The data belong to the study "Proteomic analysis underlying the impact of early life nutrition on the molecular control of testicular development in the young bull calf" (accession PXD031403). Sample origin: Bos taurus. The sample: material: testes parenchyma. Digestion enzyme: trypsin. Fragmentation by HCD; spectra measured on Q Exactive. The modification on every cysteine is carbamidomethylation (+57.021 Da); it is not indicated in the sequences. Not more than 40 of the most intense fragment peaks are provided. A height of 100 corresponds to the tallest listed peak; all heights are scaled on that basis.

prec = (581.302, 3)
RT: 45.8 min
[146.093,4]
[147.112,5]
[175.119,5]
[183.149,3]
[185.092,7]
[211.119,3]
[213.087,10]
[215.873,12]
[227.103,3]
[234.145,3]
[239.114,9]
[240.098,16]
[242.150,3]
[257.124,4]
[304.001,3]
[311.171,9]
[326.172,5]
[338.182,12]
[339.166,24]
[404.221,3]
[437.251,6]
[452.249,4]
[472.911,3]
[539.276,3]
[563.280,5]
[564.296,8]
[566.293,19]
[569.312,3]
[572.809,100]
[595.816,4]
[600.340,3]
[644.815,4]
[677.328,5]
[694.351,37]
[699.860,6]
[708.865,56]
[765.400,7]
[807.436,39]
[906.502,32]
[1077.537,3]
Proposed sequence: DPLPELHEELHREK
How sure: high
Elemental formula: C76H120N22O25; Calculated monoisotopic mass: 1740.8795 Da; Residues the ladder does not order: D1-P2, P4-E5, H7-L10, H11-E13
Matched peaks: y11++ (708.865); b2 (213.087); a2 (185.092); y12++ (765.400); y11-H2O++ (699.860); b3 (326.172); y1 (147.112); y9++ (595.816); y11+++ (472.911); y8++ (539.276); y4 (569.312); y8 (1077.537)
Probably mixed in: QQVLQEVYR, charge 2, m/z 581.81; its peaks: y1 (175.119); b2 (257.124); y2 (338.182); y3 (437.251); y4 (566.293); y5 (694.351); y6 (807.436); y7 (906.502)